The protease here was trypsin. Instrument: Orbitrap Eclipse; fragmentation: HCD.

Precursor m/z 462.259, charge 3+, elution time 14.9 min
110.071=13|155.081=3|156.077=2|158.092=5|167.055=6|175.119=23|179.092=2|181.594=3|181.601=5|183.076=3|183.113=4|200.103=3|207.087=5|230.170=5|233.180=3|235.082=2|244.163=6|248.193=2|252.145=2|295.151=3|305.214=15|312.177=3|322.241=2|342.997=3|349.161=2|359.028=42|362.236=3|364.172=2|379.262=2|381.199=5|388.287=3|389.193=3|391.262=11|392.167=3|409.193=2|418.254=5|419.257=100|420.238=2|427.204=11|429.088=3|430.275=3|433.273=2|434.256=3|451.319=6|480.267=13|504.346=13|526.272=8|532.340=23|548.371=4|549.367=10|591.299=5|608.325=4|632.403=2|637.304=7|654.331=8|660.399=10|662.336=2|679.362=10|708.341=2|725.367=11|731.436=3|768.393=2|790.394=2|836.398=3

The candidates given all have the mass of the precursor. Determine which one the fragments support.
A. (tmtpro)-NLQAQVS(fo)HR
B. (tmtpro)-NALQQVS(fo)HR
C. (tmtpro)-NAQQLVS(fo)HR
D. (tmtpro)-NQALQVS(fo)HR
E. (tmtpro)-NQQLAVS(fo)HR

Choice A, (tmtpro)-NLQAQVS(fo)HR. Compare the matched b and y ions: 10 for A, 7 for B, 5 for C, 7 for D and 5 for E.

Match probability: 0.90
Peak identities: 419.257 = b1 | 532.340 = b2 | 175.119 = y1 | 305.214 = tag ion | 504.346 = a2 | 110.071 = imm. H | 391.262 = a1 | 725.367 = y6 | 427.204 = y3 | 660.399 = b3 | 526.272 = y4 | 654.331 = y5 | 637.304 = y5-NH3 | 158.092 = y1-NH3 | 312.177 = y2 | 200.103 = internal QA | 731.436 = b4 | 295.151 = y2-NH3 | 836.398 = y7-NH3 | 632.403 = a3 | 409.193 = y3-H2O | 708.341 = y6-NH3